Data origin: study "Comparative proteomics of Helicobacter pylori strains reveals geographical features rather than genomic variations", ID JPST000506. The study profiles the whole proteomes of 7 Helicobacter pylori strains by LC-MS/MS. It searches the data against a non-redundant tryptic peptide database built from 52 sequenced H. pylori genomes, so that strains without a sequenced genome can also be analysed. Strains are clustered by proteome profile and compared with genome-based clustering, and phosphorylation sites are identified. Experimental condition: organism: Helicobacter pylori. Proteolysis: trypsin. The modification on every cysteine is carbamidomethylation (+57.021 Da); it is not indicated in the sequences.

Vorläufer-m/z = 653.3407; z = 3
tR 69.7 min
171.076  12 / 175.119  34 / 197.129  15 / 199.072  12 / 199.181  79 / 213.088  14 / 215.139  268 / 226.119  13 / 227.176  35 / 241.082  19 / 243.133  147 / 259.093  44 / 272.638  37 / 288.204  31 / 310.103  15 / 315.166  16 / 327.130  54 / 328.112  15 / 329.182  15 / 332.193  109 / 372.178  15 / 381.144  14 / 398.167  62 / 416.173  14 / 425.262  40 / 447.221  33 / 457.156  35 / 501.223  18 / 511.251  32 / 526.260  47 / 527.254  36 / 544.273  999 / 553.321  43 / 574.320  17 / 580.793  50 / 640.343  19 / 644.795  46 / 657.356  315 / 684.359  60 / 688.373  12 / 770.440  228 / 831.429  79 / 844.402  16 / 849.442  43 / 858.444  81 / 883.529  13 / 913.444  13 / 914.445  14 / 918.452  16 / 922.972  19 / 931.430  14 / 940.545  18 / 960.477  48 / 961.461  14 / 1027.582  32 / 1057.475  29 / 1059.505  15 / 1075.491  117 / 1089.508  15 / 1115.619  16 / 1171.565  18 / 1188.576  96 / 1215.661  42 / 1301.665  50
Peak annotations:
y3+ +NAK 332.19
y4+ +D 447.22
y5+ +P 544.27
y5++ 272.64
y6+ +I 657.36
y6++ 329.18
y7+ +I 770.44
y8+ +I 883.53
y9+ +G 940.55
y10+ +S 1027.58
y12+ +TS 1215.66
y16++ 858.44
y17++ +E 922.97
b2+ +LE 243.13
b3+ +E 372.18
b4+ +E 501.22
b7+ +NKT 844.40
b8+ +S 931.43
b10+ +SG 1075.49
b11+ +I 1188.58
b12+ +I 1301.67
y3-NH3+ 315.17
y5-H2O+ 526.26
y5-NH3+ 527.25
y6-NH3+ 640.34
y16-H2O++ 849.44
y17-NH3++ 914.45
b8-H2O+ 913.44
b10-H2O+ 1057.48
b11-NH3+ 1171.57
a2+ 215.14
II-CO internal 199.18
PD internal 213.09
II internal 227.18
EE-H2O internal 241.08
EE internal 259.09
PDN internal 327.13
PDNA internal 398.17
Proposed sequence: LEEENKTSSGIIIPDNAK, 0.99
Calculated monoisotopic mass: 1957.0004 Da | Mass error: -0.1 ppm | Bonds covered: 14 of 17 | Residues whose order the peaks leave open: N5-K6, N16-K18